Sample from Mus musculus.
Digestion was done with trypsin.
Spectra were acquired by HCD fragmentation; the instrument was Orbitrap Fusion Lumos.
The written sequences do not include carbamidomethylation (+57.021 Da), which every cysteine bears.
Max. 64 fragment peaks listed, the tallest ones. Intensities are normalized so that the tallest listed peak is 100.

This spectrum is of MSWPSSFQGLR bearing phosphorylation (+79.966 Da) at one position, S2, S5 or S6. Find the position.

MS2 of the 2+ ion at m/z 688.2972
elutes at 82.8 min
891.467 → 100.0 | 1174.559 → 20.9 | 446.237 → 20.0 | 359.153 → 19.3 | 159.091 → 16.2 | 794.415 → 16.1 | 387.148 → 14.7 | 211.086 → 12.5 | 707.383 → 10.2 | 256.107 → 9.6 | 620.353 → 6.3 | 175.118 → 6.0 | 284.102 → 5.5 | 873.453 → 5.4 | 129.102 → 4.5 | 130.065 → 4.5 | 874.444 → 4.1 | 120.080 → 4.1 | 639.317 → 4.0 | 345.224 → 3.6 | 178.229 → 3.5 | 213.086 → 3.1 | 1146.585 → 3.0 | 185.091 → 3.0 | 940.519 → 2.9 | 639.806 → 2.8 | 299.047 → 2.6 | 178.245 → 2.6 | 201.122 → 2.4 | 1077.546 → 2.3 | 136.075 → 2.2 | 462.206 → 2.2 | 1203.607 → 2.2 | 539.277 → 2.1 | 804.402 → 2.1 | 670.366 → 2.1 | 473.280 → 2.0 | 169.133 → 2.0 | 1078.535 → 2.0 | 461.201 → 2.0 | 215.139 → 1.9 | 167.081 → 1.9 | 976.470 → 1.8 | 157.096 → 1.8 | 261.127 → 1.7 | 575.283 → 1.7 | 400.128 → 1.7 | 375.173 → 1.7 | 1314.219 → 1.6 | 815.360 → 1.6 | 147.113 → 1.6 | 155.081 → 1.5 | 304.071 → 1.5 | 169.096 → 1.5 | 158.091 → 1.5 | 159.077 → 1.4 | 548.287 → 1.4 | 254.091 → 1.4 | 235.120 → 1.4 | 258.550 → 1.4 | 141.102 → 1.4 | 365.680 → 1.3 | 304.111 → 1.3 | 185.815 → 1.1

site: S2 | peptide: MS[Phospho]WPSSFQGLR. When tested against y8^2 at 446.237, y7 at 794.415 and y8 at 891.467, the placement at S2 holds and the placement at S5 does not. It is S2, and not S6, that fits y8^2 at 446.237, y7 at 794.415 and y8 at 891.467.

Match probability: 99%
Fragment annotation: [(175.12, "y1 +R"), (345.22, "y3 +GL"), (473.28, "y4 +Q"), (620.35, "y5 +F"), (707.38, "y6 +S"), (794.42, "y7 +S"), (891.47, "y8 +P"), (446.24, "y8^2"), (1077.55, "y9 +W"), (539.28, "y9^2"), (299.05, "b2 +MS[Phospho]"), (158.09, "y1-NH3"), (873.45, "y8-H2O"), (874.44, "y8-NH3"), (387.15, "b3-H3PO4"), (157.10, "internal PS-CO"), (167.08, "internal PS-H2O"), (185.09, "internal PS"), (120.08, "F immonium"), (159.09, "W immonium")]